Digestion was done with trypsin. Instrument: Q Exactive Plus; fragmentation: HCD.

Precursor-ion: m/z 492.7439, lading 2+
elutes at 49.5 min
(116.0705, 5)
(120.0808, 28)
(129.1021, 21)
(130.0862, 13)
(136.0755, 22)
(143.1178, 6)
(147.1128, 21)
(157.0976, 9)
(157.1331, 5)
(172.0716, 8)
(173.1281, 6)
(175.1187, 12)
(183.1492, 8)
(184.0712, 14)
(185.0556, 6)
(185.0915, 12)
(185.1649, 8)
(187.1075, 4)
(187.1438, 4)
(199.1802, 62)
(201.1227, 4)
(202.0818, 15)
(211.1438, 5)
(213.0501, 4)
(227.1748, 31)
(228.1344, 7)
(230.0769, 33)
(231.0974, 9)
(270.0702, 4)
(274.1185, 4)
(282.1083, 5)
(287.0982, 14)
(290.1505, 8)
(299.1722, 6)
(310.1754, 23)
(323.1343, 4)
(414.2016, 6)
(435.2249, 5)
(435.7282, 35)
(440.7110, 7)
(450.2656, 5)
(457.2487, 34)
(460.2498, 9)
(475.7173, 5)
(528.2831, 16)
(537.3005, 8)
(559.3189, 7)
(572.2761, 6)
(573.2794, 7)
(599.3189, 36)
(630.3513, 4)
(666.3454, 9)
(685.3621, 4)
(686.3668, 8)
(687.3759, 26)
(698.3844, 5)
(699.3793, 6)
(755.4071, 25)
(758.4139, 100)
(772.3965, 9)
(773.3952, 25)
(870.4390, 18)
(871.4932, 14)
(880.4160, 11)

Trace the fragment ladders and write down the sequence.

Precursor m/z = 492.7439, charge = 2+, neutral mass = 983.473 Da.

y series, C-terminal residue first, counted from water plus a proton (19.018):
y1 147.1128: +128.0950 = K
y2 310.1754: +163.0626 = Y
y3 457.2487: +147.0733 = F
y4 528.2831: +71.0344 = A
y5 599.3189: +71.0358 = A
y6 698.3844: +99.0655 = V
y7 755.4071: +57.0227 = G
y8 870.4390: +115.0319 = D
Mass difference, last y ion to MH+: 114.04 = N

b series, read from the N-terminus, beginning at a proton (1.007):
b2 230.0769: +229.0696 = a gap that fits D + N (order open)
b3 287.0982: +57.0213 = G

The matched sequence, NDGVAAFYK, has a theoretical mass of 983.471 Da.

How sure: very high, 99%
Annotation:
  599.3189 y5
  435.7282 y8++
  457.2487 y3
  230.0769 b2
  120.0808 immonium F
  755.4071 y7
  310.1754 y2
  136.0755 immonium Y
  129.1021 y1-H2O
  147.1128 y1
  870.4390 y8
  528.2831 y4
  202.0818 a2
  287.0982 b3
  130.0862 y1-NH3
  290.1505 int. AAF
  228.1344 int. GVA
  299.1722 int. GVAA
  698.3844 y6
  270.0702 b3-NH3
  213.0501 b2-NH3